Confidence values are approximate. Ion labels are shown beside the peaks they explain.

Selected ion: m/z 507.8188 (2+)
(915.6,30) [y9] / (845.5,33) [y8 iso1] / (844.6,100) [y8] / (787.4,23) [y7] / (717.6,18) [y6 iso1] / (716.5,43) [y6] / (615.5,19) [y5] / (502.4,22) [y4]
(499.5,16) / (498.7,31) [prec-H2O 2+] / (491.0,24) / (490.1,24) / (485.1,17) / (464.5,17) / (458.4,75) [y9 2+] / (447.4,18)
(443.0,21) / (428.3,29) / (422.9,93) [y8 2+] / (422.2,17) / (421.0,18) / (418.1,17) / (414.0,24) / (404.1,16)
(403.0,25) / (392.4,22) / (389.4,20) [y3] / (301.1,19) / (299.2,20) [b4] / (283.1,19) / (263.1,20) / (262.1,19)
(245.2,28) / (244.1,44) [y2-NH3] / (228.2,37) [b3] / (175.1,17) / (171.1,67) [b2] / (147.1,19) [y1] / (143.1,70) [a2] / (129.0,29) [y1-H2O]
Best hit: VAGATIIKNK
Est. probability: 99%
Modified residues: none
Theoretical neutral mass: 1013.6233 Da
Precursor mass error: -0.3 ppm
Share of listed intensity explained: 65%
Bond coverage: 8 of 9
Protein match: L-lactate dehydrogenase (ldh, B8I4H1)
Species: Ruminiclostridium cellulolyticum
Order taken from the database: K8-N9

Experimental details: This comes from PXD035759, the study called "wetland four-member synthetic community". Sample details: organism: Ruminiclostridium cellulolyticum + Desulfovibrio vulgaris + Methanospirillum hungatei + Methanosaeta concilii; strain: H10 + Hildenborough + JF-1 + GP6; material: cells (quad-culture cell pellet); medium: modified VM medium with 10 g/L cellulose. Proteolysis: trypsin. Measured on LTQ Orbitrap Elite (HCD). Fragment masses are of low resolution, good to about 0.5 m/z.